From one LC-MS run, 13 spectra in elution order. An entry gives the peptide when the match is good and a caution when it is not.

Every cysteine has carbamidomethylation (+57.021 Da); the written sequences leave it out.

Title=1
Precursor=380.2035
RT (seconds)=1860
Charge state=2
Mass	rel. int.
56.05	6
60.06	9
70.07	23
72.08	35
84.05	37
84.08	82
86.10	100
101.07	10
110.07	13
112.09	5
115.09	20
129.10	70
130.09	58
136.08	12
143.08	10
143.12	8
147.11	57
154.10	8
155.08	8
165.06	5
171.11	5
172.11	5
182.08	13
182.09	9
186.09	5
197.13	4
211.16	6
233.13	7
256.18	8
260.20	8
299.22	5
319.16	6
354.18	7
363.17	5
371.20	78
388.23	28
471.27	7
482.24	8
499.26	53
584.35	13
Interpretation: no peptide assigned

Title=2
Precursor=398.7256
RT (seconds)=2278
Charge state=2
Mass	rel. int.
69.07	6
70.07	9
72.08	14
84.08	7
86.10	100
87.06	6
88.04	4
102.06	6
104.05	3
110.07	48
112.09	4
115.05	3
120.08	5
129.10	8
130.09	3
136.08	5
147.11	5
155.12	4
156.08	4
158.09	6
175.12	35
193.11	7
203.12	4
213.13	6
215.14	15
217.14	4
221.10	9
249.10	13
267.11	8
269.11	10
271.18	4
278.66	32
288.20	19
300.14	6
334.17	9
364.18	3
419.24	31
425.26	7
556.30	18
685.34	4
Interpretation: unassigned

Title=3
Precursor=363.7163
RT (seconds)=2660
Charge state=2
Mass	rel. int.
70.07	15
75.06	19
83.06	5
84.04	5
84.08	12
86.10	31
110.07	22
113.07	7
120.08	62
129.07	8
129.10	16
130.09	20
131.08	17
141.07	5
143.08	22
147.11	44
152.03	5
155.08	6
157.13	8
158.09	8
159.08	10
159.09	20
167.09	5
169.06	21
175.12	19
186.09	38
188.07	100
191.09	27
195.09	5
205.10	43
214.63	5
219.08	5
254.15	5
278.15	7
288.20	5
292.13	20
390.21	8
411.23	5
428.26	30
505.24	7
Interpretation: GQIPGVR 30%
Interpreted peaks:
- 70.07: imm(P)
- 84.04: imm(Q-NH3)
- 86.10: imm(L/I)
- 158.09: a2
- 169.06: b2-NH3
- 175.12: y1
- 186.09: b2
- 214.63: y4++
- 254.15: int(PGV)
- 411.23: y4-NH3
- 428.26: y4

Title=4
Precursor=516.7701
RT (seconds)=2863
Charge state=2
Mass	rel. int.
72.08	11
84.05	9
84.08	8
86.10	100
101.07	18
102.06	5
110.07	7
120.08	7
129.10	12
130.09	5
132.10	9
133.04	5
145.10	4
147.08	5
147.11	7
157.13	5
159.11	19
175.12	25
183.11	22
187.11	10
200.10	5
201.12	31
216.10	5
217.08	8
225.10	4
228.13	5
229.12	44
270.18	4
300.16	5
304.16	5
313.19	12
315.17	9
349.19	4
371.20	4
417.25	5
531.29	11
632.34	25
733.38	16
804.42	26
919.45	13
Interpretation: DIASDIRDK 40%
Interpreted peaks:
- 84.08: imm(K-NH3)
- 86.10: imm(L/I)
- 129.10: y1-H2O
- 130.09: y1-NH3
- 147.11: y1
- 201.12: a2
- 229.12: b2
- 300.16: b3
- 315.17: y5-NH3++
- 733.38: y6
- 804.42: y7

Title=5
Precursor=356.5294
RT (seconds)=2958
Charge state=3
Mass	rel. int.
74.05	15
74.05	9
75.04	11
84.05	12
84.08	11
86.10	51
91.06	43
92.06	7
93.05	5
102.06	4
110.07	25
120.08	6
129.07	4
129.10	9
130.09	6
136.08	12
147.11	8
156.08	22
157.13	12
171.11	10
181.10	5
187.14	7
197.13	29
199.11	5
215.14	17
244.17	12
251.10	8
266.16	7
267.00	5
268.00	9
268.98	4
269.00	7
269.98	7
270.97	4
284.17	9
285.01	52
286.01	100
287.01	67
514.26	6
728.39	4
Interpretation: ELPTLTEHK 75%
Interpreted peaks:
- 84.05: imm(E-H2O)
- 84.08: imm(K-NH3)
- 86.10: imm(L/I)
- 102.06: a1
- 110.07: imm(H)
- 129.10: y1-H2O
- 130.09: y1-NH3
- 147.11: y1
- 215.14: a2
- 266.16: y2-H2O
- 284.17: y2
- 514.26: y4
- 728.39: y6

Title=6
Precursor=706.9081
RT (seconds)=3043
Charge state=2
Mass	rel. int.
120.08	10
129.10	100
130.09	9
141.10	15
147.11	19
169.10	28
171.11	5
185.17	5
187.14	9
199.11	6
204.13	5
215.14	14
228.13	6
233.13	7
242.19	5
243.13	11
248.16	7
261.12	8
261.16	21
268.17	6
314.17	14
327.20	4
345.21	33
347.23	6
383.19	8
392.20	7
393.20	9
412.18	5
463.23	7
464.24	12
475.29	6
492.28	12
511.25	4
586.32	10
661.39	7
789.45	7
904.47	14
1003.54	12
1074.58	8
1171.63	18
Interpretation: unidentified

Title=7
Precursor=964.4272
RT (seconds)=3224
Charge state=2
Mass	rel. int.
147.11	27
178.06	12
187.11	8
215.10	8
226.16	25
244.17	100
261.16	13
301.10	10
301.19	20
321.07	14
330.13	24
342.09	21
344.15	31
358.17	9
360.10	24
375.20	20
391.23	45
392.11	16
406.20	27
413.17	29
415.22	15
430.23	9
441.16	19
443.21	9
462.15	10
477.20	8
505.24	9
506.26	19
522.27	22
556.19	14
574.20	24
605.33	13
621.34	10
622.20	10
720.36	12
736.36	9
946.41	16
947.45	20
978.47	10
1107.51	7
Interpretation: no confident match
Part of the spectrum fits: CCAADDKEACFAVEGPK, 2+, precursor 964.40. Ions: y1 147.11, y2 244.17, y3 301.19, b2 321.07, b3 392.11, y4 430.23, y9 978.47, y10 1107.51

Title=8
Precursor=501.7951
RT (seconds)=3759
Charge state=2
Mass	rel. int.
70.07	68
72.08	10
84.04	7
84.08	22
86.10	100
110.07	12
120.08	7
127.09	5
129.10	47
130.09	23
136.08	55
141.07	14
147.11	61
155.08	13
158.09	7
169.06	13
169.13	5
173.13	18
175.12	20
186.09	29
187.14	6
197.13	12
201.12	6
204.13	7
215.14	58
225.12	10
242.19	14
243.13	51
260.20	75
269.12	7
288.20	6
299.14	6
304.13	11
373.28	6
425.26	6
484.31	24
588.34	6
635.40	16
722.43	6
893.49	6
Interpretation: ISTLIDNVK 30% or ISTLAEQLK 20%
Interpreted peaks, taking the likeliest candidate:
- 72.08: imm(V)
- 84.08: imm(K-NH3)
- 86.10: imm(L/I)
- 129.10: y1-H2O
- 130.09: y1-NH3
- 147.11: y1
- 173.13: a2
- 201.12: b2
- 588.34: y5

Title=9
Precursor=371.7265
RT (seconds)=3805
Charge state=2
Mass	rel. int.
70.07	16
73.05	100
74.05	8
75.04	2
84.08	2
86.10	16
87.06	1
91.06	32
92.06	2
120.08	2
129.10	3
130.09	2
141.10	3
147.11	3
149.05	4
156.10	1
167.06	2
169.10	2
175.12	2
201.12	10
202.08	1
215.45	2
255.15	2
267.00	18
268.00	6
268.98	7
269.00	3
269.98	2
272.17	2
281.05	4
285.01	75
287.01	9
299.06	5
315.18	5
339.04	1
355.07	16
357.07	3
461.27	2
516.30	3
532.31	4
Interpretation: unknown

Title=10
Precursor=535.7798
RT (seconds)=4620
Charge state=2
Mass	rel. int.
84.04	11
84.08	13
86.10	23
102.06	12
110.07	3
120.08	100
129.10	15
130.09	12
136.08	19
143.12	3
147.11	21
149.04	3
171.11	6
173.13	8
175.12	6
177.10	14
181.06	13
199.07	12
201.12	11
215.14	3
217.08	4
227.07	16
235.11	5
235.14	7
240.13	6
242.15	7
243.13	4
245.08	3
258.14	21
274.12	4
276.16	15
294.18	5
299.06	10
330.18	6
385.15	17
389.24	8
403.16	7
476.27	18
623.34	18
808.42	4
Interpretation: YVYDELLR 35% or KSHEEALEK 10%
Interpreted peaks, taking the likeliest candidate:
- 84.04: imm(E-H2O)
- 86.10: imm(L/I)
- 102.06: imm(E)
- 136.08: imm(Y)
- 175.12: y1
- 235.14: a2
- 808.42: y6

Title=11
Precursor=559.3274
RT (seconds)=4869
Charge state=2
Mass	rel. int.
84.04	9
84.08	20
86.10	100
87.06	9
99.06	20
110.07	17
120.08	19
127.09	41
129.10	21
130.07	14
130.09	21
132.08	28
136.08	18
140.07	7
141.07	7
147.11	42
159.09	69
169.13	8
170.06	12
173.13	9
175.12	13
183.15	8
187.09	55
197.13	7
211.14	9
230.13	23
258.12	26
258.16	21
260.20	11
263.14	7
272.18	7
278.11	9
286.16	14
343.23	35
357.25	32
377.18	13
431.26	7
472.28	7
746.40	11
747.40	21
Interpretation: no reliable match

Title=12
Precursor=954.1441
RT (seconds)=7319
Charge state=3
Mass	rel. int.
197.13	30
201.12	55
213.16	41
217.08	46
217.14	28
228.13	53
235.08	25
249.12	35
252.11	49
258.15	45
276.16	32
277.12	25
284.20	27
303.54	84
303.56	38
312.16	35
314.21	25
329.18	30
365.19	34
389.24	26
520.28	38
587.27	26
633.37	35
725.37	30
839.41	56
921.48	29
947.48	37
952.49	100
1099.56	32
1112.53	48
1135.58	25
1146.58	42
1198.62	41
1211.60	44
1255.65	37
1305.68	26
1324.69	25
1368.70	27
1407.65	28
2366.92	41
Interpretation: unidentified
Part of the spectrum fits: IMTEHLNIFVGLTDEAQNAEIMIEK, 3+, precursor 953.82. Ions: y2 276.16, y3 389.24, y4 520.28, y5 633.37, b6 725.37, b7 839.41, b8 952.49, b9 1099.56, y10 1146.58, b10 1198.62, b11 1255.65

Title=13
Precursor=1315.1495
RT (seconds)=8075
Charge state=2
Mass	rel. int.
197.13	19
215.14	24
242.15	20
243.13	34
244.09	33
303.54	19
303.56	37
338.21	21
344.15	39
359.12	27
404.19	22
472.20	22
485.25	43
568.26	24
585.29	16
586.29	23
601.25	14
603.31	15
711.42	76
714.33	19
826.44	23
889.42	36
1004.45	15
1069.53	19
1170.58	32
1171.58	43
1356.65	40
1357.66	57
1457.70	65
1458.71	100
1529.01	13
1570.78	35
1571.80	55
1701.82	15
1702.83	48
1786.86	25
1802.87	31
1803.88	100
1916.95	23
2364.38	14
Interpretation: unassigned

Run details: Derived from Staphylococcus aureus. Cells were lysed with lysostaphin and deoxycholate, reduced with TCEP, alkylated with chloroacetamide, precipitated with chloroform-methanol, digested with trypsin and desalted on C18. Analysis was by nanoLC reversed-phase C18 on a Q Exactive HF-X with nano-ESI. Experimental condition: strain: SA191REV (sequence type 239); material: cells; medium: LB. Proteins were cut into peptides with trypsin.